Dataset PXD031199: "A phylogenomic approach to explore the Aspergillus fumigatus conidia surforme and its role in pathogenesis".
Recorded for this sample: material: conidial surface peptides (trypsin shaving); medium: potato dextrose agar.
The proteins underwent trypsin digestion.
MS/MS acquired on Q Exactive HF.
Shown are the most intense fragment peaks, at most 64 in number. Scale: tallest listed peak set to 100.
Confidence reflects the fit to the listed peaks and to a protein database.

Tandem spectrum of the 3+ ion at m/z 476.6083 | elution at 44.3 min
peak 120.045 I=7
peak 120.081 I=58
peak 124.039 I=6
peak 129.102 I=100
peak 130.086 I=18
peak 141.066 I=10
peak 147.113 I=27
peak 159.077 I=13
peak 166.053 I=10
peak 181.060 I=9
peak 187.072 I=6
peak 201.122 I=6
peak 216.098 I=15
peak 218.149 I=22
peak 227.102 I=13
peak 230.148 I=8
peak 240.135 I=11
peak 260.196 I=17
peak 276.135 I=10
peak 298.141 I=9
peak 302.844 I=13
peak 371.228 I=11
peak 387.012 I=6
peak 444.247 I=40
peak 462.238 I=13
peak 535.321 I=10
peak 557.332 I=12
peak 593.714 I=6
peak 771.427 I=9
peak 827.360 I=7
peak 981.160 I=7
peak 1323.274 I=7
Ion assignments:
129.102,y1-H2O
444.247,y4
147.113,y1
218.149,y2
130.086,y1-NH3
216.098,b2
557.332,y5
298.141,b3-NH3
771.427,y7
201.122,y2-NH3
Candidate sequences:
1. SQVTKIVDIPEAK	99%
Modifications: none; Chemical formula: C63H110N16O21; Calculated monoisotopic mass: 1426.8031 Da; Matched intensity: 50%; Bonds covered: 6 of 12; Precursor neutral mass: 1426.803 Da; Stretches of unproven order: S1-Q2, V3-I6, V7-D8, P10-E11